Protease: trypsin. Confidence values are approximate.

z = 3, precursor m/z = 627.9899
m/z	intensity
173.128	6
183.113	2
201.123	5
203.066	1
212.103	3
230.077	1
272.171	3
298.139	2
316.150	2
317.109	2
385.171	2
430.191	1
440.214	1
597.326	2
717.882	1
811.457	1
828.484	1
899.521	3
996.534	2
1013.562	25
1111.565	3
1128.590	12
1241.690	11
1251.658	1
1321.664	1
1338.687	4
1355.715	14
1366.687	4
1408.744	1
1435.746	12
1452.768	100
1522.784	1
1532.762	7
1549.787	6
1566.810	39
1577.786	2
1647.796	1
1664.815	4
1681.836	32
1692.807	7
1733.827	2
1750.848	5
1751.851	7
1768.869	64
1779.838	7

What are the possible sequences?
ISDNPNIDNATLWRPR
Conf.: 99%

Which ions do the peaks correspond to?
y2: 272.17
y6: 828.48
y7: 899.52
y8: 1013.56
y9: 1128.59
y11: 1355.72
y12: 1452.77
y13: 1566.81
y14: 1681.84
y15: 1768.87
b2: 201.12
b3: 316.15
b4: 430.19
y4-NH3: 597.33
y6-NH3: 811.46
y8-NH3: 996.53
y9-NH3: 1111.57
y11-NH3: 1338.69
y12-NH3: 1435.75
y12-H2O²⁺: 717.88
y13-NH3: 1549.79
y14-NH3: 1664.82
y15-H2O: 1750.85
y15-NH3: 1751.85
b2-H2O: 183.11
b3-H2O: 298.14
a2: 173.13
SD internal: 203.07
NP internal: 212.10
DN internal: 230.08
SDN internal: 317.11
PNID internal: 440.21